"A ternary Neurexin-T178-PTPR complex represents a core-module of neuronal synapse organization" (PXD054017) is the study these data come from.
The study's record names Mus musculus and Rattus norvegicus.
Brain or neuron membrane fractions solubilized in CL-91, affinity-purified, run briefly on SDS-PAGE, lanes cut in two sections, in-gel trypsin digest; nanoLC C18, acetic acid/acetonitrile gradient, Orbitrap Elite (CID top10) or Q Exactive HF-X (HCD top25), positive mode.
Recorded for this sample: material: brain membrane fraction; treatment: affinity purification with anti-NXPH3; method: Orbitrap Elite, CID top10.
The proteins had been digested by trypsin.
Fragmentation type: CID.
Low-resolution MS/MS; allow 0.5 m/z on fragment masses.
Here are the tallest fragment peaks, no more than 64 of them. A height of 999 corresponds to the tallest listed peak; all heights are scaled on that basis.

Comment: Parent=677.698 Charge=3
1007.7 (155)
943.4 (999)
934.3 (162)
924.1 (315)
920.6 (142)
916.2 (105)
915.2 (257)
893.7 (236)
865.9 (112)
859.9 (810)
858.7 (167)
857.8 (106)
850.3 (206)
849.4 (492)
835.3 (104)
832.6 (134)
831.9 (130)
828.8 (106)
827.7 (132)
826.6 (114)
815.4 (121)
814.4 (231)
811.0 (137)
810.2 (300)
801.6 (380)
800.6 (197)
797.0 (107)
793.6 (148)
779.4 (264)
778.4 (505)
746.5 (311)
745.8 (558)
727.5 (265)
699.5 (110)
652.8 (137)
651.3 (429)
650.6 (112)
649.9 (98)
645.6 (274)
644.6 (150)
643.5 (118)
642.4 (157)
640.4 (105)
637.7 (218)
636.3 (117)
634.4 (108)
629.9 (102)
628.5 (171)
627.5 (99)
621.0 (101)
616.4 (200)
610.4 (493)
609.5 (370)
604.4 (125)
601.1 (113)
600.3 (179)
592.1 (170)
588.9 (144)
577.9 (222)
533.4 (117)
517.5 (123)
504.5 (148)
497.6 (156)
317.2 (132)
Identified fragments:
- y3, 317.2
- y5, 517.5
- b12(2+), 592.1
- a6 or y12-18(2+), 600.3
- y12(2+), 609.5
- b13(2+), 627.5
- y13(2+), 652.8
- y7, 778.4
- y7 M+1, 779.4
- b16(2+), 801.6
- b8, 814.4
- b8 M+1, 815.4
- y8, 849.4
- y8 M+1, 850.3
- b18(2+), 893.7
- y9, 920.6
- b19(2+), 943.4
Hits:
#1 AKEVAEVSPLSAANM[+15.9949]SIAVK | 99%
Bonds covered: 10 of 19
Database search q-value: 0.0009
Observed mass: 2030.072 Da
Stretches of unproven order: A1-V7, P9-S11, N14-M15